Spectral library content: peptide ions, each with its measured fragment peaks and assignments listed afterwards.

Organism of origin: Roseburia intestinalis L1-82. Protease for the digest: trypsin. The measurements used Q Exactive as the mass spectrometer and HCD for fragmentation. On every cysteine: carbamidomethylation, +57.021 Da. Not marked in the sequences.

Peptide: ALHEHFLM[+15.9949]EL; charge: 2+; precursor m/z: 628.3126
87.06;196
87.10;100
101.07;121
102.06;463 [imm E]
110.07;999 [imm H]
120.08;846 [imm F]
129.10;887
130.06;109
130.09;132
132.10;345 [y(1)+]
133.06;176
136.08;357
143.12;276
147.11;182
157.13;668 [a(2)+]
159.09;145
171.11;101
175.12;127
180.10;199
185.13;178 [b(2)+]
185.16;154
187.14;231
197.13;465
200.14;97
213.09;152
215.14;179
243.13;969 [y(2)-H2O+]
249.09;132 [int M[+15.9949]E-CO]
259.07;163 [int M[+15.9949]E-H2O]
261.13;130 [int LM[+15.9949]]
267.11;198 [int HE]
277.08;398 [int M[+15.9949]E]
304.18;131 [b(3)-H2O+]
322.19;328 [b(3)+]
332.66;120
344.18;131 [y(3)-CH4SO+]
354.18;319
368.18;465 [b(6)++]
372.16;106
386.16;166
390.17;154 [y(3)-H2O+]
406.18;335
408.18;231 [y(3)+]
410.73;351
414.18;100 [int EHF]
424.72;569 [b(7)++]
438.70;114
451.23;221 [b(4)+]
466.24;203
470.70;149
498.24;564 [b(8)++]
504.25;214
530.76;127
551.24;137 [int HEHF]
560.29;204 [a(5)+]
562.76;143 [b(9)++]
588.29;461 [b(5)+]
596.31;146 [parent-CH4SO++]
664.32;202
707.36;216 [a(6)+]
735.36;635 [b(6)+]
848.44;443 [b(7)+]
931.48;110 [b(8)-CH4SO+]
995.47;155 [b(8)+]
Conf.: 99%

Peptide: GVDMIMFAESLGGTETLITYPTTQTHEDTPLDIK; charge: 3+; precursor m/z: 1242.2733
260.20;289 [y(2)+]
272.12;722 [b(3)+]
279.12;75 [int MF]
310.14;67
326.17;125 [int PLD]
327.13;59
327.17;269
340.19;123
348.16;68 [int FAE]
350.15;83 [int MFA]
360.16;187 [int DMI]
375.17;96 [a(4)+]
375.22;100 [y(3)+]
385.21;59
403.16;344 [b(4)+]
414.20;70
417.18;124
428.18;81
440.25;77
441.18;61
471.22;73
488.25;132 [a(5)+]
516.25;255 [b(5)+]
523.25;74
541.26;156
548.22;59
559.27;84
585.36;286 [y(5)+]
610.28;60
619.29;68 [a(6)+]
647.29;101 [b(6)+]
654.35;90
672.36;70
686.41;191 [y(6)+]
698.35;60
723.37;80
794.36;66 [b(7)+]
795.36;83
798.40;172 [y(14)++]
801.44;68 [y(7)+]
865.40;64 [b(8)+]
880.43;77
910.39;112
930.47;111 [y(8)+]
1011.44;129
1067.54;134 [y(9)+]
1168.58;109 [y(10)+]
1174.49;79
1266.63;120
1336.60;259
1366.19;58 [y(25)++]
1397.69;72 [y(12)+]
1449.68;75
1466.73;95
1498.74;64 [y(13)+]
1499.66;73
1577.78;103 [y(14)-H2O+]
1578.78;110 [y(14)-H2O+ 13C]
1595.79;999 [y(14)+]
1600.72;133
1713.80;74
1758.86;270 [y(15)+]
1859.90;409 [y(16)+]
1972.99;194 [y(17)+]
Conf.: 99%

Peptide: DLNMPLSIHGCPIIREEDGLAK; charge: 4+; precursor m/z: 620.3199
173.13;31
183.11;77
183.15;138 [int PL-CO]
184.10;29
195.09;34 [int HG]
197.13;19
199.18;26 [int II-CO]
200.14;25 [y(2)-H2O+]
201.12;999 [a(2)+]
211.14;95 [int PL]
218.10;121 [int NM-CO]
218.15;106 [y(2)+]
227.18;33 [int II]
228.13;30 [int LN]
229.06;41
229.12;217 [b(2)+]
246.09;33 [int NM]
251.15;22 [int IH]
280.17;74 [int PLS-H2O]
298.18;118 [int PLS]
325.15;27 [b(3)-H2O+]
326.12;22
338.18;33 [int SIH]
342.18;19 [int MPL]
343.16;183 [b(3)+]
355.12;29 [int HGC]
383.26;22
388.26;114 [y(4)+]
393.25;43
411.26;19 [int PLSI]
487.25;18
503.28;18 [y(5)+]
520.32;25
532.27;78 [y(14)+++]
548.32;37 [int PLSIH]
551.25;23
598.98;57 [y(16)+++]
636.67;37 [y(17)+++]
637.01;49 [y(17)+++ 13C]
663.02;19
669.02;257 [y(18)+++]
700.86;20 [y(12)++]
712.70;31 [y(19)+++]
716.37;22
724.85;23 [b(13)++]
729.37;138 [y(13)++]
745.04;21
789.39;36 [y(14)-NH3++]
797.90;260 [y(14)++]
809.41;25
819.91;19
837.92;46
854.45;60 [y(15)++]
880.46;28
894.46;42
897.96;130 [y(16)++]
929.98;35
954.50;49 [y(17)++]
1003.03;122 [y(18)++]
1070.49;32
1207.55;22
1240.70;51 [y(11)+]
1311.63;23
1457.74;45 [y(13)+]
Conf.: 99%

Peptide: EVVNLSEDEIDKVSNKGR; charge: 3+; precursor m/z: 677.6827
147.11;101
156.10;36
169.10;78
171.15;67 [int VV-CO]
173.13;66
175.12;174 [y(1)+]
183.11;342
186.12;69 [int KG]
187.07;33
197.09;33
199.14;37 [int VV]
200.14;162 [int NL-CO]
201.12;999 [a(2)+]
211.11;160 [b(2)-H2O+]
213.09;31
214.12;344 [int VN]
215.14;36
217.08;37 [int SE]
226.12;69
228.13;162 [int NL]
229.12;463 [b(2)+]
232.14;115 [y(2)+]
244.09;93
245.08;99 [int ED]
249.16;30
272.14;346
282.18;86
310.18;222 [b(3)-H2O+]
325.16;37
327.20;35 [int VNL]
328.19;82 [b(3)+]
332.11;80 [int SED]
353.16;30
379.20;60
394.74;34 [y(7)++]
461.15;82 [int SEDE]
474.28;35 [y(4)+]
561.31;354 [y(5)+]
564.31;30 [y(10)-H2O++]
573.32;70 [y(10)++]
630.83;149 [y(11)++]
660.38;217 [y(6)+]
668.87;33
695.35;91 [y(12)++]
729.86;32 [y(13)-H2O++]
738.87;525 [y(13)++]
782.43;33
788.47;195 [y(7)+]
795.41;176 [y(14)++]
795.91;206 [y(14)++ 13C]
843.43;34 [y(15)-H2O++]
843.92;172 [y(15)-NH3++]
852.43;299 [y(15)++]
857.92;33
858.41;38
893.46;30 [y(16)-NH3++]
901.97;130 [y(16)++]
903.50;244 [y(8)+]
1000.56;40
1016.59;38 [y(9)+]
1081.64;186
1260.65;88 [y(11)+]
1389.70;33 [y(12)+]
1476.73;89 [y(13)+]
Conf.: 99%

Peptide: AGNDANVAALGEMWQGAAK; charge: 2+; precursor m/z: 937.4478
129.10;299 [y(1)-H2O+]
136.08;151
141.07;80
147.11;175 [y(1)+]
159.09;129 [imm W]
175.12;108
181.06;75
186.09;106 [int AN]
187.07;100 [int DA]
214.12;74 [int NV]
218.15;196 [y(2)+]
230.08;128 [int ND]
243.11;168 [b(3)+]
285.16;218 [int ANV]
287.10;163 [int GND]
289.19;81 [y(3)+]
295.10;87
301.11;182 [int NDA]
313.11;137
339.17;80
340.13;170 [b(4)-H2O+]
341.11;274 [b(4)-NH3+]
346.21;530 [y(4)+]
356.19;107 [int ANVA]
358.14;358 [b(4)+]
366.14;102
384.15;213
400.18;73 [int DANV]
411.16;117 [b(5)-H2O+]
412.15;166 [b(5)-NH3+]
412.18;75
423.16;80
429.17;224 [b(5)+]
441.17;118
455.15;78
456.26;82
457.24;143 [y(5)-NH3+]
463.16;82
474.27;366 [y(5)+]
481.17;180
483.22;99
498.19;153
508.18;80
509.16;190
526.19;426 [b(6)-NH3+]
543.21;152 [b(6)+]
580.24;152
597.26;164
608.23;93
625.26;319 [b(7)-NH3+]
642.28;242 [b(7)+]
660.35;316 [y(6)+]
696.29;160 [b(8)-NH3+]
713.32;81 [b(8)+]
767.33;88 [b(9)-NH3+]
791.39;290 [y(7)+]
920.43;90 [y(8)+]
944.43;74
977.45;728 [y(9)+]
1090.53;447 [y(10)+]
1161.57;481 [y(11)+]
1232.61;999 [y(12)+]
1331.68;214 [y(13)+]
1445.72;201 [y(14)+]
Conf.: 99%